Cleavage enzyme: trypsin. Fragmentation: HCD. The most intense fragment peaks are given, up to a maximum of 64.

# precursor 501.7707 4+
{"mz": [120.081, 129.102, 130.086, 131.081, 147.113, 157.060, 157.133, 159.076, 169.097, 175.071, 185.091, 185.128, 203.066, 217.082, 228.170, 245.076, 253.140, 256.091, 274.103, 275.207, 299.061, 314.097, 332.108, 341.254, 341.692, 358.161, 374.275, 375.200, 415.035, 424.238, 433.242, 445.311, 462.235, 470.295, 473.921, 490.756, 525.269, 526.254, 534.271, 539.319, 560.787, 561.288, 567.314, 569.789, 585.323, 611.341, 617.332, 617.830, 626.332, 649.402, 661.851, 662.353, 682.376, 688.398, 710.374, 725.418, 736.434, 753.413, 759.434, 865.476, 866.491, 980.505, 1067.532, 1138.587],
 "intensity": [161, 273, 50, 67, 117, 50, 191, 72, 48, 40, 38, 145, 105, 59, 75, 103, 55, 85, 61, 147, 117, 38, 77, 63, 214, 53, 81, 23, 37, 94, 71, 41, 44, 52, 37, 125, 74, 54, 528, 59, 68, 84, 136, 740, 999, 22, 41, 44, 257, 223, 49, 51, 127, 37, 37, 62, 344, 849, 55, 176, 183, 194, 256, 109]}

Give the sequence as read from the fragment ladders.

Since the precursor at m/z 501.7707 has charge 4+, its neutral mass is 2003.054 Da.

For the y series, read from the C-terminus and start from water plus a proton (19.018):
y1 147.113: +128.095 = K
y2 275.207: +128.094 = K
y3 374.275: +99.068 = V
y4 445.311: +71.036 = A
y6 649.402: +204.091 = a mass that would fit F + G
y7 736.434: +87.032 = S
y8 865.476: +129.042 = E
y9 980.505: +115.029 = D
y10 1067.532: +87.027 = S
The whole peptide (MH+) lies 936.53 above the last y ion, matching a gap that this step does not resolve

b ladder, read from the N-terminal end, beginning with a proton (1.007):
b2 228.170: +227.163 = a mass that would fit K + V
b3 341.254: +113.084 = L/I
b4 470.295: +129.041 = E
b5 585.323: +115.028 = D
b6 682.376: +97.053 = P
b7 753.413: +71.037 = A
b8 866.491: +113.078 = L/I

Given the precursor mass, the b ion at 866.491 and the y ion at 1067.532 break bonds that are 71.05 apart: A

Partial sequence: [gap 227.163]LEDPALASDES[gap 204.091]AVKK. L = Leu or Ile.

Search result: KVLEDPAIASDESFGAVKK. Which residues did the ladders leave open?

227.163 Da is KV, whose residues add up to 227.163.
204.091 Da is FG, whose residues add up to 204.090.
Calculated mass 2003.058 Da; observed 2003.054 Da.

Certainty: 99%
Peak annotations: {"147.113": "y1+", "275.207": "y2+", "374.275": "y3+", "445.311": "y4+", "649.402": "y6+", "736.434": "y7+", "865.476": "y8+", "433.242": "y8++", "980.505": "y9+", "490.756": "y9++", "1067.532": "y10+", "534.271": "y10++", "569.789": "y11++", "626.332": "y12++", "661.851": "y13++", "710.374": "y14++", "473.921": "y14+++", "228.170": "b2+", "341.254": "b3+", "470.295": "b4+", "585.323": "b5+", "682.376": "b6+", "341.692": "b6++", "753.413": "b7+", "866.491": "b8+", "129.102": "y1-H2O+", "130.086": "y1-NH3+", "424.238": "y8-H2O++", "525.269": "y10-H2O++", "560.787": "y11-H2O++", "617.332": "y12-H2O++", "567.314": "b5-H2O+", "725.418": "a7+", "131.081": "internal AS-CO", "157.133": "internal AI-CO", "159.076": "internal AS", "169.097": "internal PA", "175.071": "internal SD-CO", "185.128": "internal AI", "203.066": "internal SD", "217.082": "internal ES", "245.076": "internal ED", "256.091": "internal ASD-H2O", "274.103": "internal ASD", "314.097": "internal SDE-H2O", "332.108": "internal SDE", "358.161": "internal LED", "375.200": "internal FGAV", "120.081": "imm. F", "561.288": "y11-H2O++ isotope", "617.830": "y12-H2O++ isotope", "662.353": "y13++ isotope"}